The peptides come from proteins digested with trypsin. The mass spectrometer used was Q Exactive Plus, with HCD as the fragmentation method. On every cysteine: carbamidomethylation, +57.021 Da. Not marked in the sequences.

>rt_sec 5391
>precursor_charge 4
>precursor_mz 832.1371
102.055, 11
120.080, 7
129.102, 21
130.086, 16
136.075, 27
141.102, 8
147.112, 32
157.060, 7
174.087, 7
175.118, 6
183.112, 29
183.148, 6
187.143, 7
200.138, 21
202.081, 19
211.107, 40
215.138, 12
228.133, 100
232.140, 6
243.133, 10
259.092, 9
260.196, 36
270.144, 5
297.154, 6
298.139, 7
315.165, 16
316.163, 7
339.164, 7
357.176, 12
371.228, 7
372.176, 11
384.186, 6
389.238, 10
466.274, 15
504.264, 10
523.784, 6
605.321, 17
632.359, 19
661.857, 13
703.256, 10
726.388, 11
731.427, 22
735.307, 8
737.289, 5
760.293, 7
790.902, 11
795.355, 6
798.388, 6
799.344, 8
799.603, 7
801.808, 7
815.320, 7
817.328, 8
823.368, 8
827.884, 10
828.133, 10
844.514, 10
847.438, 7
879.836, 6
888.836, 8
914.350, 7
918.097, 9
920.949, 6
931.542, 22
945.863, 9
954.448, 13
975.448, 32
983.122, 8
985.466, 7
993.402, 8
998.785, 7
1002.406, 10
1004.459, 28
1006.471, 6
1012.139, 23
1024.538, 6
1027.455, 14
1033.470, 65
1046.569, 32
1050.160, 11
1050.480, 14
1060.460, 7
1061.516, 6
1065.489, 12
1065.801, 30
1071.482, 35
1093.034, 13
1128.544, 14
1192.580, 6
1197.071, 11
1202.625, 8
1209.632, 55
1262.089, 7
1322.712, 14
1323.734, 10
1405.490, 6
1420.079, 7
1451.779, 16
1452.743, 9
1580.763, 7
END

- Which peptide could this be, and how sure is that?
  INSSGDTEEHASQEM[+15.9949]LEEIYDSIVKDEIK
Conf.: confident, 99%

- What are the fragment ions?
  y1 (147.112) | y2 (260.196) | y3 (389.238) | y4 (504.264) | y5 (632.359) | y6 (731.427) | y7 (844.514) | y8 (931.542) | y8²⁺ (466.274) | y9 (1046.569) | y9²⁺ (523.784) | y10 (1209.632) | y10²⁺ (605.321) | y11 (1322.712) | y11²⁺ (661.857) | y12²⁺ (726.388) | y13²⁺ (790.902) | y14²⁺ (847.438) | y18²⁺ (1093.034) | y19²⁺ (1128.544) | y20²⁺ (1197.071) | y20³⁺ (798.388) | y23³⁺ (918.097) | y25³⁺ (975.448) | y26³⁺ (1004.459) | y27³⁺ (1033.470) | y28³⁺ (1071.482) | b2 (228.133) | b3 (315.165) | b18²⁺ (1002.406) | b28³⁺ (1060.460) | y1-H2O (129.102) | y1-NH3 (130.086) | y3-H2O (371.228) | b2-NH3 (211.107) | b3-H2O (297.154) | b3-NH3 (298.139) | b4-H2O (384.186) | b18-H2O²⁺ (993.402) | a2 (200.138) | precursor-NH3⁴⁺ (827.884) | int NS-CO (174.087) | int NS (202.081) | int LE-CO (215.138) | int LE (243.133) | int EE (259.092) | int LEE (372.176) | imm(E) (102.055) | imm(Y) (136.075) | precursor-NH3⁴⁺ isotope (828.133)